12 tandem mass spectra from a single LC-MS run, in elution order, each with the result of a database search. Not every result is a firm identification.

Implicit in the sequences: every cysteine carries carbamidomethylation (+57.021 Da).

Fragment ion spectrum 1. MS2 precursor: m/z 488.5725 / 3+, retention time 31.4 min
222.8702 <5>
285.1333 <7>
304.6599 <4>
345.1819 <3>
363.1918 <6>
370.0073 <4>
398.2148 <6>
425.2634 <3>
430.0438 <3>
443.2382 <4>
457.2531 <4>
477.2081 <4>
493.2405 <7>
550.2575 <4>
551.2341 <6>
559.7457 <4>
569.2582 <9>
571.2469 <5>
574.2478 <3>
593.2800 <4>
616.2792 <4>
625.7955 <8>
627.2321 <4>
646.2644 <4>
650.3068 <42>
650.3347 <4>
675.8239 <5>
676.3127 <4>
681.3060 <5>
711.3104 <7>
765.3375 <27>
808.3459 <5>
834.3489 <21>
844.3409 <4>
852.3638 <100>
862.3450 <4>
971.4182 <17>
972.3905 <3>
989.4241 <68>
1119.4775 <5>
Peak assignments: 285.1333 -> int(FH), 345.1819 -> y3-H2O, 363.1918 -> y3, 398.2148 -> int(LFH), 559.7457 -> y10-H2O 2+, 593.2800 -> y5, 616.2792 -> y11-H2O 2+, 650.3068 -> y6, 675.8239 -> y12 2+, 765.3375 -> y7, 834.3489 -> y8-H2O, 852.3638 -> y8, 971.4182 -> y9-H2O, 972.3905 -> y9-NH3, 989.4241 -> y9, 1119.4775 -> y10-NH3
Candidate: LTLFHSDGTETSR (firm, 99%)
Modified residues: none
Calculated mass: 1462.7052 Da
Precursor error: -6.5 ppm
Bond coverage: 7 of 12
Neutral mass: 1462.696 Da

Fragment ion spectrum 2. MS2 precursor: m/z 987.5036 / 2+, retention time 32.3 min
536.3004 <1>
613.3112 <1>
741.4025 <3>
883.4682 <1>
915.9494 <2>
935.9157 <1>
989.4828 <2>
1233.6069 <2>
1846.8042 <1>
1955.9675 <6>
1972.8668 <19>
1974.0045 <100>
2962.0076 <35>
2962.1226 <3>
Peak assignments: 613.3112 -> b6, 741.4025 -> b7, 883.4682 -> y15 2+, 1233.6069 -> y10, 1974.0045 -> p
Candidate: HAVAFSKPLVDEQQNYK (tentative, 60%)
Neutral mass: 1972.993 Da

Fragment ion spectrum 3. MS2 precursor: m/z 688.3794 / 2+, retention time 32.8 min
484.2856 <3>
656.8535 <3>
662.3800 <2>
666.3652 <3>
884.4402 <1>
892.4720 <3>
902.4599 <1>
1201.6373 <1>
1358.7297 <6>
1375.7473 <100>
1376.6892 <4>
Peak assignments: 484.2856 -> b4, 662.3800 -> y6, 884.4402 -> b8-H2O, 892.4720 -> y8, 902.4599 -> b8, 1201.6373 -> b11, 1375.7473 -> p
Candidate: RVLDTETSLVSR (good, 90%)
Modified residues: none
Calculated mass: 1374.7467 Da
Precursor error: -1.8 ppm
Bond coverage: 4 of 11
Neutral mass: 1374.744 Da

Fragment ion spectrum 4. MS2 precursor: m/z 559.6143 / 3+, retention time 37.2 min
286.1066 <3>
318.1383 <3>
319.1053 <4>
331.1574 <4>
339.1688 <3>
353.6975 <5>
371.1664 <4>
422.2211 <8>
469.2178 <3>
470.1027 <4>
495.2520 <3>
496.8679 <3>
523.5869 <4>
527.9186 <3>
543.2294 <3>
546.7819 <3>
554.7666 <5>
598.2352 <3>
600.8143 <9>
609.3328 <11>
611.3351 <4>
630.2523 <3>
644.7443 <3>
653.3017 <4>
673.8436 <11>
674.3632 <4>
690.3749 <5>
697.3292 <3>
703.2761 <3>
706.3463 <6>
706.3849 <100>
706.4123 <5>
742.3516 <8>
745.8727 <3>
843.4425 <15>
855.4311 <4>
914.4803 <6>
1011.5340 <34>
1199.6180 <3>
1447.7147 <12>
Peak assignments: 331.1574 -> b3, 353.6975 -> y6 2+, 422.2211 -> y7 2+, 609.3328 -> y5, 673.8436 -> y12 2+, 706.3849 -> y6, 843.4425 -> y7, 914.4803 -> y8, 1011.5340 -> y9, 1199.6180 -> y11, 1447.7147 -> y13
Candidate: TQTFSTPAHPSALYR (firm, 99%)
Modified residues: none
Calculated mass: 1675.8318 Da
Precursor error: -6.4 ppm
Bond coverage: 8 of 14
Neutral mass: 1675.821 Da

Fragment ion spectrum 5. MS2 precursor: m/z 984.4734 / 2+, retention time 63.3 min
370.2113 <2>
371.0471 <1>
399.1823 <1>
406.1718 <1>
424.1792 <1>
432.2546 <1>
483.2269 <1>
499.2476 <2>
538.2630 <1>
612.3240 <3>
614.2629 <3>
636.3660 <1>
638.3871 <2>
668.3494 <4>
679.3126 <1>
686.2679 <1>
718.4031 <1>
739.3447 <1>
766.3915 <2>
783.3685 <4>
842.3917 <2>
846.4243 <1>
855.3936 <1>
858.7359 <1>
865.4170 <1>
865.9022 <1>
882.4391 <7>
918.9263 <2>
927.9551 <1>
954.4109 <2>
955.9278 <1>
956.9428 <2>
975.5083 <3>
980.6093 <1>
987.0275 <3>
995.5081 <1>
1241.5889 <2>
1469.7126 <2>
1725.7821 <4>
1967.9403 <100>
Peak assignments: 370.2113 -> b3, 499.2476 -> b4, 612.3240 -> b5, 668.3494 -> y5, 783.3685 -> y6, 842.3917 -> b7, 855.3936 -> y14-NH3 2+, 865.4170 -> y7-NH3, 882.4391 -> y7, 918.9263 -> y15-H2O 2+, 995.5081 -> y8, 1241.5889 -> y10, 1469.7126 -> y12, 1967.9403 -> p
Candidate: LQQELDDMLVDQDHLR (firm, 98%)
Modified residues: none
Calculated mass: 1966.9418 Da
Precursor error: -4.9 ppm
Bond coverage: 9 of 15
Neutral mass: 1966.932 Da

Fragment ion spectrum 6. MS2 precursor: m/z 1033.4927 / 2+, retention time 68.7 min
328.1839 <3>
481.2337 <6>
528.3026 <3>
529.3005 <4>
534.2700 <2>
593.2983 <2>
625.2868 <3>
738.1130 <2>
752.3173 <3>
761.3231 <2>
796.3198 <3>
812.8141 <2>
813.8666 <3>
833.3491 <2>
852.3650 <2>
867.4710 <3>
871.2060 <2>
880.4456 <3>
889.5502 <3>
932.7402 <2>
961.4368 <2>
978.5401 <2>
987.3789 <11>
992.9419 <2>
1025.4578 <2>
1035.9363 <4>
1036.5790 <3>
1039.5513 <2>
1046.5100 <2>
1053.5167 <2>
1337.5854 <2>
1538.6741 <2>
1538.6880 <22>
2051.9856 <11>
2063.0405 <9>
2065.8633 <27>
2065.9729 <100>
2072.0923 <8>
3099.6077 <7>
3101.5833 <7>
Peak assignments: 328.1839 -> b3, 481.2337 -> y4, 528.3026 -> b5, 625.2868 -> y6, 761.3231 -> y14-NH3 2+, 867.4710 -> b8, 987.3789 -> y9, 1538.6880 -> y14, 2065.9729 -> p
Candidate: LVDLSPQNLVDCSSGYGNK (good, 90%)
Modified residues: only the fixed ones
Calculated mass: 2064.9786 Da
Precursor error: -3.8 ppm
Bond coverage: 6 of 18
Neutral mass: 2064.971 Da

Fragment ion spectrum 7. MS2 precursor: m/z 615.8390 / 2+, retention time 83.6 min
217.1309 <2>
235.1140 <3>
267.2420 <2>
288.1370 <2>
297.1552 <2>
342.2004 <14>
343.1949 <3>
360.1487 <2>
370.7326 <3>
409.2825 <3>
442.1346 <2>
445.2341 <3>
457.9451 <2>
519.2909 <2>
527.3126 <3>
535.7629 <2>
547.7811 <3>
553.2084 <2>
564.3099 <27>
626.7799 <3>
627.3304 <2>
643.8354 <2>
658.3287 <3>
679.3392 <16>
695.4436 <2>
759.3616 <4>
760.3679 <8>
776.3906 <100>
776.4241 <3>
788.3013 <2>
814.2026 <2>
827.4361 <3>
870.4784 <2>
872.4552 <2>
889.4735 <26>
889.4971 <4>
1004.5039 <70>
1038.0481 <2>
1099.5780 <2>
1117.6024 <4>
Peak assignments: 342.2004 -> b3, 445.2341 -> y7 2+, 564.3099 -> y4, 679.3392 -> y5, 759.3616 -> y6-NH3, 776.3906 -> y6, 872.4552 -> y7-NH3, 889.4735 -> y7, 1004.5039 -> y8, 1099.5780 -> y9-H2O
Candidate: LIDLPDFLER (firm, 99%)
Modified residues: none
Calculated mass: 1229.6656 Da
Precursor error: -1.7 ppm
Bond coverage: 5 of 9
Neutral mass: 1229.663 Da

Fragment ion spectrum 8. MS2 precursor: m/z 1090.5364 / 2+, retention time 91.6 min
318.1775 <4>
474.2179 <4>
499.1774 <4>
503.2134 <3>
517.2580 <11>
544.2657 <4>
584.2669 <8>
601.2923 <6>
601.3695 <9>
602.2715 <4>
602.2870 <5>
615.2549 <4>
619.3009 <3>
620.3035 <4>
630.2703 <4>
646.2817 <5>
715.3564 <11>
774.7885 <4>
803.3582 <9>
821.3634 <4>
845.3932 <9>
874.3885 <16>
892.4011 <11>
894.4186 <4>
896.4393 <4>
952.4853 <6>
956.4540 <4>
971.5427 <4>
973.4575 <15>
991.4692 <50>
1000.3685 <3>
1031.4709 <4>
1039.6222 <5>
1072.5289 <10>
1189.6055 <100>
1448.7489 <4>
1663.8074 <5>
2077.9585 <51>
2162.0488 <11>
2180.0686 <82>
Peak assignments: 318.1775 -> int(FLG), 601.2923 -> b6-H2O, 601.3695 -> y5, 619.3009 -> b6, 715.3564 -> y13-NH3 2+, 803.3582 -> b8-H2O, 821.3634 -> b8, 874.3885 -> b9-H2O, 892.4011 -> b9, 952.4853 -> y18 2+, 973.4575 -> b10-H2O, 991.4692 -> b10, 1189.6055 -> y10, 2180.0686 -> p
Candidate: EFLGATDSAVPCSMILELAR (good, 90%)
Modified residues: only the fixed ones
Calculated mass: 2179.0653 Da
Precursor error: -3.2 ppm
Bond coverage: 6 of 19
Neutral mass: 2179.058 Da

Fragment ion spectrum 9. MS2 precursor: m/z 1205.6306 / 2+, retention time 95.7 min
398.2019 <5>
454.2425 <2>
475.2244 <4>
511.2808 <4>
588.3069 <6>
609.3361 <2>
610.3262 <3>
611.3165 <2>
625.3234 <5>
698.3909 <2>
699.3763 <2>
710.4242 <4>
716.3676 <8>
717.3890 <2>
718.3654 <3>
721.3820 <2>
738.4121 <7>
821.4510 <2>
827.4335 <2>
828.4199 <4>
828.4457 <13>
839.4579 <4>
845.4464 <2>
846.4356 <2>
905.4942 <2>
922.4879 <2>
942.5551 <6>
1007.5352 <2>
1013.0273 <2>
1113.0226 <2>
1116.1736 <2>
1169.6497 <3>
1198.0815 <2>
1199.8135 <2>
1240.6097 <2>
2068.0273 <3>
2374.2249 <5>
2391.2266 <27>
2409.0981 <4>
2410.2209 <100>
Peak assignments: 609.3361 -> b6-H2O, 610.3262 -> b6-NH3, 698.3909 -> b7, 717.3890 -> y6-H2O, 718.3654 -> y6-NH3, 827.4335 -> b8-H2O, 828.4199 -> b8-NH3, 845.4464 -> b8, 1240.6097 -> y11, 2068.0273 -> y19, 2410.2209 -> p
Candidate: QTLQGVAFPLDGEAFTALQEFK (tentative, 60%)
Neutral mass: 2409.247 Da

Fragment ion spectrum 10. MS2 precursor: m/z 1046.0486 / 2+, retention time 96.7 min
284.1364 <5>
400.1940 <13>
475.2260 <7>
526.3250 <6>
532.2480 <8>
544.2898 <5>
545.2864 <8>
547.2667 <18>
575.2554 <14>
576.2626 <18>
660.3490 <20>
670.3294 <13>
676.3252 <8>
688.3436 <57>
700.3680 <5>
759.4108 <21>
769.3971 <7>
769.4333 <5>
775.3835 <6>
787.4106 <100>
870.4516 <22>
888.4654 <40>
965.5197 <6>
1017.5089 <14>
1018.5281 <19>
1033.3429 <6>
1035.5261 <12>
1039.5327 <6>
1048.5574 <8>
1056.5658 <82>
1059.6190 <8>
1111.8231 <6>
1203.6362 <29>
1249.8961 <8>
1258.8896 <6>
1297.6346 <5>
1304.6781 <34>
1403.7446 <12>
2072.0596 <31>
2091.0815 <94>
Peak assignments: 284.1364 -> int(PW), 544.2898 -> int(PWFL), 547.2667 -> a5, 575.2554 -> b5, 660.3490 -> a6, 670.3294 -> b6-H2O, 676.3252 -> y7, 688.3436 -> b6, 769.3971 -> b7-H2O, 787.4106 -> b7, 870.4516 -> b8-H2O, 888.4654 -> b8, 1017.5089 -> b9-H2O, 1035.5261 -> b9, 1039.5327 -> y11-NH3, 1056.5658 -> y11, 1304.6781 -> y13, 1403.7446 -> y14, 2091.0815 -> p
Candidate: SGPWFLVTFPAVIEAGSNAK (good, 90%)
Modified residues: none
Calculated mass: 2090.0837 Da
Precursor error: -0.5 ppm
Bond coverage: 6 of 19
Neutral mass: 2090.083 Da

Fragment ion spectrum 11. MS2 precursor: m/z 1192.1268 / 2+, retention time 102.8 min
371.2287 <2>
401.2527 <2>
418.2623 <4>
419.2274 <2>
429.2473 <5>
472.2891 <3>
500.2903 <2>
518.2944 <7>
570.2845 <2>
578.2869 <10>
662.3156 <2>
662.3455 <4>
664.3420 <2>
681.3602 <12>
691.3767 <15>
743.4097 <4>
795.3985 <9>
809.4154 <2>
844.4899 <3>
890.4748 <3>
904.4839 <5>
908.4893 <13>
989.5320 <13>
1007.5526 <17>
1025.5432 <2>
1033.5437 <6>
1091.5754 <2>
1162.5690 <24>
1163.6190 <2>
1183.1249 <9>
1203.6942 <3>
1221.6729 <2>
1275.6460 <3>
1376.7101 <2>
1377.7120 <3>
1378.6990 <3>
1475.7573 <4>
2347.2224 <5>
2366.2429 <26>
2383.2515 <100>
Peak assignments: 418.2623 -> y4, 419.2274 -> int(FSIA), 429.2473 -> b4-H2O, 500.2903 -> b5-H2O, 518.2944 -> b5, 578.2869 -> y5, 681.3602 -> b6, 691.3767 -> y6, 795.3985 -> b7, 890.4748 -> b8-H2O, 904.4839 -> y8, 908.4893 -> b8, 989.5320 -> b9-H2O, 1007.5526 -> b9, 1025.5432 -> y18 2+, 1033.5437 -> y9, 1091.5754 -> b10-NH3, 1162.5690 -> y10, 1183.1249 -> p-H2O 2+, 1203.6942 -> b11-H2O, 1221.6729 -> b11, 1275.6460 -> y11, 1376.7101 -> y12, 1377.7120 -> y12 isotope, 1475.7573 -> y13, 2383.2515 -> p
Candidate: VFSIAYNLVTIEENVICSALK (firm, 99%)
Modified residues: only the fixed ones
Calculated mass: 2382.2505 Da
Precursor error: -4.8 ppm
Bond coverage: 13 of 20
Neutral mass: 2382.239 Da

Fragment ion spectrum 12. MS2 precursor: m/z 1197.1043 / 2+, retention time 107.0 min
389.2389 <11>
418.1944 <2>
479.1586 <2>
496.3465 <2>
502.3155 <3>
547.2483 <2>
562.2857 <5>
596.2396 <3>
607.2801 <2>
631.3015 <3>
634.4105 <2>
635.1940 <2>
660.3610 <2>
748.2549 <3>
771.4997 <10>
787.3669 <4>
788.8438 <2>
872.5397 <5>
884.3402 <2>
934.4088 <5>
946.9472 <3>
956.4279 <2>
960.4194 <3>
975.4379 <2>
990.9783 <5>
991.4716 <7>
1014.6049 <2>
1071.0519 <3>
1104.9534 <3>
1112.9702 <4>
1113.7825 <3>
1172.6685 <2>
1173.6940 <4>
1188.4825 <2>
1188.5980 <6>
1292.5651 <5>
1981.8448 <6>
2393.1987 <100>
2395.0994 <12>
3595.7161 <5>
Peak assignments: 389.2389 -> y3, 502.3155 -> y4, 562.2857 -> b5, 771.4997 -> y7, 787.3669 -> b7-H2O, 872.5397 -> y8, 934.4088 -> b8, 1014.6049 -> y10, 1071.0519 -> y21-H2O 2+, 1172.6685 -> y12, 1188.5980 -> p-NH3 2+, 1292.5651 -> b12, 2393.1987 -> p
Candidate: SFVEVNEEGTEASAATGVIIIEK (good, 90%)
Modified residues: none
Calculated mass: 2392.2010 Da
Precursor error: -2.9 ppm
Bond coverage: 9 of 22
Neutral mass: 2392.194 Da

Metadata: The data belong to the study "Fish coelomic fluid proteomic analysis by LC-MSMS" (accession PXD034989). The study characterises the proteome of rainbow trout coelomic fluid and looks for proteins that explain why salmonid eggs stay viable after ovulation. Coelomic fluid from three salmonid species was compared with ovarian fluid from non-salmonid fishes. Rainbow trout coelomic fluid was also fractionated by gel filtration and anion exchange, and the fractions that preserved egg viability were analysed. Enzymatic digestion was performed using trypsin. MS/MS acquired on timsTOF Pro.